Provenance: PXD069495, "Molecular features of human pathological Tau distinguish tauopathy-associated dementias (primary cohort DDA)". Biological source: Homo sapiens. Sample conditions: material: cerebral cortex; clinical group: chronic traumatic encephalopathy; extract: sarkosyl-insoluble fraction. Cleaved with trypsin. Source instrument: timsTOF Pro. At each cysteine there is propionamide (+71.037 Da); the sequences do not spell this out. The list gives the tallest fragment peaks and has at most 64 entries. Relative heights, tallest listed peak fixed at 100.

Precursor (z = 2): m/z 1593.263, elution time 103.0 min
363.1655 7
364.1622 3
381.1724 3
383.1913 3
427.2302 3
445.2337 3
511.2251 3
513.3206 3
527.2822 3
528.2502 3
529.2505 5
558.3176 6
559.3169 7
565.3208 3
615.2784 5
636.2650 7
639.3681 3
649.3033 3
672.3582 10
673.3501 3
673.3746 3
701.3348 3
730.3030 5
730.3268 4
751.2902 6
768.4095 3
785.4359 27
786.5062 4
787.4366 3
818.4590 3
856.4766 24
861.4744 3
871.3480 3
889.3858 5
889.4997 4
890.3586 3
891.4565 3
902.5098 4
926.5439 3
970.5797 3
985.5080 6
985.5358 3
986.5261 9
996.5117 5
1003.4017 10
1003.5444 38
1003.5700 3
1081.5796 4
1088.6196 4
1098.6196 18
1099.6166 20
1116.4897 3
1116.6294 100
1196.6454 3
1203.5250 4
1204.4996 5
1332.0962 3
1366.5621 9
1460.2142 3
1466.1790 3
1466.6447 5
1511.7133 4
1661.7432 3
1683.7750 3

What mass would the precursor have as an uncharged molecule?
Take the m/z, subtract 1.00728, multiply what remains by 2, and you get 3184.511 Da.

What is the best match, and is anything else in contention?
TLTEINIAFLPYESQVYSLDSADSFQSF
Probability: 0.99
Other possibilities: n/a

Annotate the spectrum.
y(3)-H2O = 363.17, y(3) = 381.17, b(4) = 445.23, y(4)-NH3 = 511.23, y(4) = 528.25, b(5) = 558.32, y(5) = 615.28, b(6) = 672.36, y(6) = 730.30, b(7)-NH3 = 768.41, b(7) = 785.44, b(8) = 856.48, y(8)-NH3 = 871.35, b(9)-H2O = 985.54, b(9)-NH3 = 986.53, y(9) = 1003.40, b(9) = 1003.54, b(10)-H2O = 1098.62, b(10)-NH3 = 1099.62, y(10) = 1116.49, b(10) = 1116.63, b(11)-NH3 = 1196.65, y(11) = 1203.53, y(12) = 1366.56

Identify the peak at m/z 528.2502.
m/z 528.2502: y(4), the last 4 residues (FQSF), charge 1+.

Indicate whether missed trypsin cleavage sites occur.
No missed sites.

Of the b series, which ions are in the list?
b4, b5, b6, b7, b8, b9 and b10.

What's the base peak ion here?
You are looking at b(10) at m/z 1116.6294, which corresponds to the first 10 residues (TLTEINIAFL), charge 1+.